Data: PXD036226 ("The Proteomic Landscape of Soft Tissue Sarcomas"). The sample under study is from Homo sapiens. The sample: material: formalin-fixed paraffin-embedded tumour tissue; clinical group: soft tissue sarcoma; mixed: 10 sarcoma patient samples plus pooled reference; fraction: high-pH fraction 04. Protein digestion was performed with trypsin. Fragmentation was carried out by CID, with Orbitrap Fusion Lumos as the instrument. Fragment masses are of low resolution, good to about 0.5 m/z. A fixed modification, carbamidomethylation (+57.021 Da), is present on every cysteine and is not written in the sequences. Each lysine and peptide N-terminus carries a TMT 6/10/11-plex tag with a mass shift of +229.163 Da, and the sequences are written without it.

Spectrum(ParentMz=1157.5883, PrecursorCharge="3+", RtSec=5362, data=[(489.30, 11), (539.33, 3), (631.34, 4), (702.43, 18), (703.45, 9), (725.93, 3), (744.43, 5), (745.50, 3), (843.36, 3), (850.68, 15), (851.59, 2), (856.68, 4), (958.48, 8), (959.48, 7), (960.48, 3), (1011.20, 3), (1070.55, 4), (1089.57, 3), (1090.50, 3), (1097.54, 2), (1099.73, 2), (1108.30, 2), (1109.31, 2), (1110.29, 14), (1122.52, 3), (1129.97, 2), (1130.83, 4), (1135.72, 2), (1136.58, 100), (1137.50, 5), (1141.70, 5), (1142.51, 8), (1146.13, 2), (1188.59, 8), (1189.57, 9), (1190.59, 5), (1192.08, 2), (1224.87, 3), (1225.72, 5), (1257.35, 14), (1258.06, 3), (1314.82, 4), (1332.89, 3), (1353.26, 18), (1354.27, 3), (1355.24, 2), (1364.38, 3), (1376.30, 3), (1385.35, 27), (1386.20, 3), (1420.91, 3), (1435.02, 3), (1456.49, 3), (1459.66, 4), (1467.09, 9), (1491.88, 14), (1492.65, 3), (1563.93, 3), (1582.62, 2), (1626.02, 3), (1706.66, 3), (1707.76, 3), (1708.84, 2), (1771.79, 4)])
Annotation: none made
Top hit: none found